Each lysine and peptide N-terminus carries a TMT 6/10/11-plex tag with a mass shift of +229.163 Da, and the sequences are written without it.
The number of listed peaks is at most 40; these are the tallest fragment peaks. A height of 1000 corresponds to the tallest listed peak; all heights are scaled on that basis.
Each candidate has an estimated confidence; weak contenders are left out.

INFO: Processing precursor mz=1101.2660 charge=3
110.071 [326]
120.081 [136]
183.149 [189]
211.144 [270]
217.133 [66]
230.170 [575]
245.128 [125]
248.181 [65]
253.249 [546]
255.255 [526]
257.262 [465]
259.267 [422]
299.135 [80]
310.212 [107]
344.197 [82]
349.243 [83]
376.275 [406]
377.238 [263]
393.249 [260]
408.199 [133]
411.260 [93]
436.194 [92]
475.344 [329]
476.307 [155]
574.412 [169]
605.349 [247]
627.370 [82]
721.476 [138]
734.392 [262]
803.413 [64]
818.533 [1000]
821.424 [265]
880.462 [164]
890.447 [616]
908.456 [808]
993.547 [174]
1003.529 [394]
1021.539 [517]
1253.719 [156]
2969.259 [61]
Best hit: FVEESSIPLVTIFNNEPSNHPFVVK
Confidence in the match: confident, 99%
Formula: C148[13C]8H239N33[15N]2O43
Monoisotopic mass: 3300.7800 Da
Share of listed intensity explained: 77%
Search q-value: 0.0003
Measured neutral mass: 3300.776 Da
Order not fixed by the main ion series: P8-E16, P17-H20
Ion assignments:
y1	376.275
y2	475.344
y3	574.412
y4	721.476
y5	818.533
y9	1253.719
y9++	627.370
b1	377.238
b2	476.307
b3	605.349
b4	734.392
b5	821.424
b6	908.456
b7	1021.539
b5-H2O	803.413
b6-H2O	890.447
b7-H2O	1003.529
a1	349.243
a6	880.462
a7	993.547
internal-IP-CO	183.149
internal-IP	211.144
internal-PF-CO	217.133
internal-PF	245.128
internal-PSN	299.135
internal-PLV	310.212
internal-PFV	344.197
internal-SIPL	411.260
internal-PSNH	436.194
Imm-H	110.071
Imm-F	120.081
cleaved tag	230.170

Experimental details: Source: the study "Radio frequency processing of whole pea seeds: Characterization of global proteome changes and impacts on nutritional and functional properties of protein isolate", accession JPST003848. Source species: Lathyrus oleraceus subsp. oleraceus. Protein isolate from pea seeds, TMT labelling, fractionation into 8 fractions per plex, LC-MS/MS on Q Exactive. The protein sample was treated with trypsin for digestion. MS instrument: Q Exactive.